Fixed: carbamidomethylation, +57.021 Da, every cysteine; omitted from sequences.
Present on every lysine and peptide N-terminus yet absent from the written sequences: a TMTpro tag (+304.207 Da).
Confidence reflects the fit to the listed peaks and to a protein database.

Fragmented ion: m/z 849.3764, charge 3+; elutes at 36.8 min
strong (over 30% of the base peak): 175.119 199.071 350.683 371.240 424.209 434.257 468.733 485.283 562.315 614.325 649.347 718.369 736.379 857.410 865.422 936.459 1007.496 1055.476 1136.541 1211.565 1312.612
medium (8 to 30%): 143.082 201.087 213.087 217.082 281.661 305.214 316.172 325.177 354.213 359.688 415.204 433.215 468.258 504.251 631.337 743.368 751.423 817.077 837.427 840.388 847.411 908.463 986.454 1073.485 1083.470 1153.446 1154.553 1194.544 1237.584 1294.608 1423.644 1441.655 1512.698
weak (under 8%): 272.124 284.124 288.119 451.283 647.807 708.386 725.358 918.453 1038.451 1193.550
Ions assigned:
ion	m/z
y1 +R	175.119
y3 +PV	371.240
y4 +N	485.283
y5 +E	614.325
y6 +E	743.368
y7 +N	857.410
y8 +E	986.454
y9 +S(+79.97)	1153.446
b1 +E	434.257
b2 +Q	562.315
b3 +S	649.347
b4 +S	736.379
b5 +E	865.422
b6 +A	936.459
b7 +A	1007.496
b8 +E	1136.541
b9 +T	1237.584
b10 +G	1294.608
y3-NH3	354.213
y4-NH3	468.258
y6-H2O	725.358
y7-NH3	840.388
y9-H3PO4	1055.476
y10-H3PO4	1154.553
y11-H3PO4	1211.565
y12-H3PO4	1312.612
y13-H3PO4	1441.655
y14-H3PO4	1512.698
b3-H2O	631.337
b4-H2O	718.369
b5-H2O	847.411
b6-H2O	918.453
a4	708.386
a5	837.427
a6	908.463
int(AA)	143.082
int(SE-H2O)	199.071
int(EA)	201.087
int(SE)	217.082
int(EAA)	272.124
int(SEA)	288.119
whole tag	305.214
Potential peptides:
1) EQSSEAAETGVS(+79.97)ENEENPVR (0.99)
Modifications: phosphorylation on S12
Molecular formula: C93[13C]7H162N27[15N]2O46P
Theoretical neutral mass: 2545.1142 Da
Share of listed intensity explained: 78%
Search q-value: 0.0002
Observed mass: 2545.107 Da

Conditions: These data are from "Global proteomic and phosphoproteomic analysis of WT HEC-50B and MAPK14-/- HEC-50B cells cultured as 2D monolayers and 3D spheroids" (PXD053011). This one is from Homo sapiens. Experimental condition: strain: HEC-50B; material: cells; time: 12 days culture; extract: phosphopeptides (Fe-NTA enrichment); mixed conditions: wild type and MAPK14 knockout, 2D monolayer and 3D spheroid; fraction: 1. Peptides were produced with trypsin as the protease. These are HCD spectra acquired on Orbitrap Exploris 480.